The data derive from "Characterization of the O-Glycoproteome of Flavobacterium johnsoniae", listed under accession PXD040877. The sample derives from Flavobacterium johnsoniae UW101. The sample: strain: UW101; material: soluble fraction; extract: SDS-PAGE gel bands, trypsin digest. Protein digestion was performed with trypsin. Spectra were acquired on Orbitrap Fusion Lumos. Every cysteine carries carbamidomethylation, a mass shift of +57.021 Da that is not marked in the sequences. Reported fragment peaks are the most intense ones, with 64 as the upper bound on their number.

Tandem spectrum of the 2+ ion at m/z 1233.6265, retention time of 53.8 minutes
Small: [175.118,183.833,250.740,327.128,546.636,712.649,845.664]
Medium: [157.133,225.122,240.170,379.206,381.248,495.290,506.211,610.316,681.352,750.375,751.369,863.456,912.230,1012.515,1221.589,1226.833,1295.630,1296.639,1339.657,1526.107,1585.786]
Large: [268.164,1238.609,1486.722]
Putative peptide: (+26.02)-LQLNDASLVFTPESSAALGFGFR
Assignment confidence: fairly high
Modified residues: an acetaldehyde adduct on the N-terminus | Calculated monoisotopic mass: 2465.2591 Da | Error: -8.4 ppm | Explained intensity: 78% | Backbone bonds with an ion: 12 of 22 | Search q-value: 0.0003 | Organism: Flavobacterium johnsoniae | Observed mass: 2465.238 Da
Assigned peaks:
y1 175.118
a2 240.170
b2 268.164
y3 379.206
b3 381.248
b4 495.290
b5 610.316
b6 681.352
b7-H2O 750.375
b8-H2O 863.456
y10 1012.515
y12-NH3 1221.589
y12 1238.609
y13 1339.657
y14 1486.722
y15 1585.786